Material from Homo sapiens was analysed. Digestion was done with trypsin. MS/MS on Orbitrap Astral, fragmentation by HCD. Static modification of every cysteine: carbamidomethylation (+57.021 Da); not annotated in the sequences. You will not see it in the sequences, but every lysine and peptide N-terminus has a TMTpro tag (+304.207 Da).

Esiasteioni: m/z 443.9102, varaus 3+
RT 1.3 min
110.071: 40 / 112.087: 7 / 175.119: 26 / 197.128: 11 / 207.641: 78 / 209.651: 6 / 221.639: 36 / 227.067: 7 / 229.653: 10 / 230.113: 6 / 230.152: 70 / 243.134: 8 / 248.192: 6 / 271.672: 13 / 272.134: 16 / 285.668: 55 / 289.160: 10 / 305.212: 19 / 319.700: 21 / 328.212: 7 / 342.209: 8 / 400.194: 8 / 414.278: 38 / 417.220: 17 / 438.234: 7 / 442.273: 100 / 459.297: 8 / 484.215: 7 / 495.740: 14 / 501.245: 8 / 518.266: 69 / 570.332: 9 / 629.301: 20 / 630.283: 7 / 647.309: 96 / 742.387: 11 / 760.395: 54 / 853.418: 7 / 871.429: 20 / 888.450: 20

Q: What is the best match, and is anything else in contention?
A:
- HQLETQNR	99%

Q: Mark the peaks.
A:
- 442.273: b1
- 647.309: y5
- 518.266: y4
- 285.668: b2²⁺
- 760.395: y6
- 110.071: imm H
- 414.278: a1
- 221.639: b1²⁺
- 175.119: y1
- 871.429: y7-NH3
- 629.301: y5-H2O
- 888.450: y7
- 305.212: intact tag
- 417.220: y3
- 272.134: y2-NH3
- 742.387: y6-H2O
- 289.160: y2
- 570.332: b2
- 501.245: y4-NH3
- 342.209: b3²⁺
- 400.194: y3-NH3
- 243.134: internal-LE
- 112.087: imm R-NH3
- 438.234: precursor-NH3³⁺
- 630.283: y5-NH3
- 230.113: internal-TQ